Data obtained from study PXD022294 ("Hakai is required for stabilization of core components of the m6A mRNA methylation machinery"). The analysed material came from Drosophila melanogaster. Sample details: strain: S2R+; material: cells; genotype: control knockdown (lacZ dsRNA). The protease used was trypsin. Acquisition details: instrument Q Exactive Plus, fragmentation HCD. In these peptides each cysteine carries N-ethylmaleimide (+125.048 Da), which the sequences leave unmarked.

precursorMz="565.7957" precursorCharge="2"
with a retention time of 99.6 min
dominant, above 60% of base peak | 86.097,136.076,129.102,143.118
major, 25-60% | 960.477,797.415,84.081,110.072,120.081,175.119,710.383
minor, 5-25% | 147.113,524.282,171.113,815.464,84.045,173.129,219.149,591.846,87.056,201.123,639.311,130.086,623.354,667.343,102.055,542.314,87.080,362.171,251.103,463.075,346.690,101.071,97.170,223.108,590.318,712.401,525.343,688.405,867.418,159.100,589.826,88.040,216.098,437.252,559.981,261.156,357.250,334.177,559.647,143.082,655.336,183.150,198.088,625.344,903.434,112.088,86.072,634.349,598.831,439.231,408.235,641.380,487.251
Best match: GIYSSVSYVR
Confidence: confident, 99%
Mods: none
Molecular formula: C51H79N13O16
Theoretical neutral mass: 1129.5768 Da
Mass error: +0.1 ppm
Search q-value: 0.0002
Precursor neutral mass: 1129.577 Da
Order not shown by the fragments: G1-I2, Y8-V9
Peak annotations:
mz,ion
175.119,y1 +R
437.252,y3 +YV
524.282,y4 +S
623.354,y5 +V
710.383,y6 +S
797.415,y7 +S
960.477,y8 +Y
171.113,b2 +GI
334.177,b3 +Y
346.690,y6-H2O++
143.118,a2
223.108,int. YS-CO
251.103,int. YS
86.097,immonium L/I
112.088,immonium R-NH3
136.076,immonium Y